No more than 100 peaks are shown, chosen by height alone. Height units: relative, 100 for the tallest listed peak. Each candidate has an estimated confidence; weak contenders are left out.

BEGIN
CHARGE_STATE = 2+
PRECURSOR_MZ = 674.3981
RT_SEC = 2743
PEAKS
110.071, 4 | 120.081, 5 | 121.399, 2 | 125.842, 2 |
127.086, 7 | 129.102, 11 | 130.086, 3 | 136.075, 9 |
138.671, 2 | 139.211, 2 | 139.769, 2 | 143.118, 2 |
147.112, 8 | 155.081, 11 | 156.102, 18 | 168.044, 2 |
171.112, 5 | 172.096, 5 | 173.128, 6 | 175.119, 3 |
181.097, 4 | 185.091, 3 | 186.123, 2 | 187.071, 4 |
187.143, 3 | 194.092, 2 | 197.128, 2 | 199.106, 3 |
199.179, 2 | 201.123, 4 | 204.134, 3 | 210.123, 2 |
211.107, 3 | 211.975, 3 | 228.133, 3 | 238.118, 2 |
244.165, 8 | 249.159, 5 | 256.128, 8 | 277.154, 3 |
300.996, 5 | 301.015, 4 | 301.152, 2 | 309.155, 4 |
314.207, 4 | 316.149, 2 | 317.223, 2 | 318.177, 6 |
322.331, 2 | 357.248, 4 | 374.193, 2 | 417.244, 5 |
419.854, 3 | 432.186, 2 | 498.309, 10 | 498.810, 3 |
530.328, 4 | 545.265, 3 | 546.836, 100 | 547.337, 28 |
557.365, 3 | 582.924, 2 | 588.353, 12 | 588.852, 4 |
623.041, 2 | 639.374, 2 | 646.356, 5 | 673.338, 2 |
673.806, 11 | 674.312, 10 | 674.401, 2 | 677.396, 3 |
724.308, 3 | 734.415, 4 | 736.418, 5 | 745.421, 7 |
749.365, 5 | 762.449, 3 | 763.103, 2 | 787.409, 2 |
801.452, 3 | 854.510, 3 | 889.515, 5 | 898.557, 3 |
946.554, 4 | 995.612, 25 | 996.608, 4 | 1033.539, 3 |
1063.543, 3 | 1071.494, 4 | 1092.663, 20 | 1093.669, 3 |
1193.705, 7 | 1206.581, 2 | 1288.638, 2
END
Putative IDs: {"GPTPPEIVK(lac)PLK": 0.90}
PTMs: lactylation on K9 | Elemental formula: C63H106N14O18 | Monoisotopic mass: 1346.7810 Da | Mass error: +0.5 ppm | Bonds covered: 7 of 11 | Neutral mass: 1346.782 Da | Residues the ladder does not order: G1-P2, E6-V8, P10-L11
Peak identities:
y9²⁺: 546.836
y9²⁺ M+1: 547.337
y8: 995.612
y9: 1092.663
y10-H2O²⁺: 588.353
y1-H2O: 129.102
b2: 155.081
y8²⁺: 498.309
y1: 147.112
b3: 256.128
y10: 1193.705
a2: 127.086
PPEIVK(lac) internal: 736.418
PT-CO internal: 171.112
y8 M+1: 996.608
y3: 357.248
y10-H2O²⁺ M+1: 588.852
PT-H2O internal: 181.097
y9 M+1: 1093.669
a3: 228.133
y8²⁺ M+1: 498.810
PT internal: 199.106
y7: 898.557
y4: 557.365
y1-NH3: 130.086
b3-H2O: 238.118
PEIVK(lac) internal: 639.374

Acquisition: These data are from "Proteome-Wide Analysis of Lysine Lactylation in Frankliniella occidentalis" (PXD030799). Material from Frankliniella sp. BIOUG14947-G11 was analysed. The sample: material: whole insect; extract: anti-lactyllysine immunoaffinity enrichment. The sample was digested using trypsin. Precursors were fragmented using HCD; instrument: Q Exactive HF.